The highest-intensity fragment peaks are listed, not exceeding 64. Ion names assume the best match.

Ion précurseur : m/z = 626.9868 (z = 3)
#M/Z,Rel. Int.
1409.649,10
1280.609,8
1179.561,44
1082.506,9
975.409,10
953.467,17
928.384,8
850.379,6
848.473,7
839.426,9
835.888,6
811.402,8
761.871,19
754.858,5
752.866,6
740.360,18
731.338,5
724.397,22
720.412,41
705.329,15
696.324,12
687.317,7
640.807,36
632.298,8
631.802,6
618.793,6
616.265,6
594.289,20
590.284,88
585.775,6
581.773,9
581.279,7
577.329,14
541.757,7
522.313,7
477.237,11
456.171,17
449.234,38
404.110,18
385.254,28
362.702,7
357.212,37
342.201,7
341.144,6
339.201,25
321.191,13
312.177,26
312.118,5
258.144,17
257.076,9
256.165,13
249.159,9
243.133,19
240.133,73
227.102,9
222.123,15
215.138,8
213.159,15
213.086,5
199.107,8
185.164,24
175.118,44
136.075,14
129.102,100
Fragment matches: y9²⁺ at 590.284 | b2-H2O at 240.133 | y1 at 175.118 | y9 at 1179.561 | y3 at 449.234 | b3 at 357.212 | y10²⁺ at 640.807 | y2 at 312.177 | b3-H2O at 339.201 | int(VI-CO) at 185.164 | y5 at 724.397 | y12²⁺ at 761.871 | int(IE) at 243.133 | y7 at 953.467 | b2 at 258.144 | int(PEND) at 456.171 | int(VI) at 213.159 | y11²⁺ at 705.329 | y4 at 577.329 | y11-H2O²⁺ at 696.324 | y7²⁺ at 477.237 | y11 at 1409.649 | y6 at 839.426 | y8 at 1082.506 | int(PE) at 227.102 | y9-NH3²⁺ at 581.773 | int(TP) at 199.107 | int(IE-CO) at 215.138 | y10 at 1280.609 | y13²⁺ at 811.402 | y10-NH3²⁺ at 632.298 | y8²⁺ at 541.757 | y5²⁺ at 362.702 | int(VIE) at 342.201 | y9-H2O²⁺ at 581.279 | y12-H2O²⁺ at 752.866 | y10-H2O²⁺ at 631.802 | int(PEN) at 341.144 | int(PENDFK) at 731.338
Candidates:
* EKVIETPENDFKHHR 99%
Modifications: none | Backbone bonds with an ion: 13 of 14 | Precursor neutral mass: 1877.939 Da | Order taken from the database: E1-K2

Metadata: This one is from Homo sapiens. For digestion, trypsin was used. Fragmentation was carried out by HCD.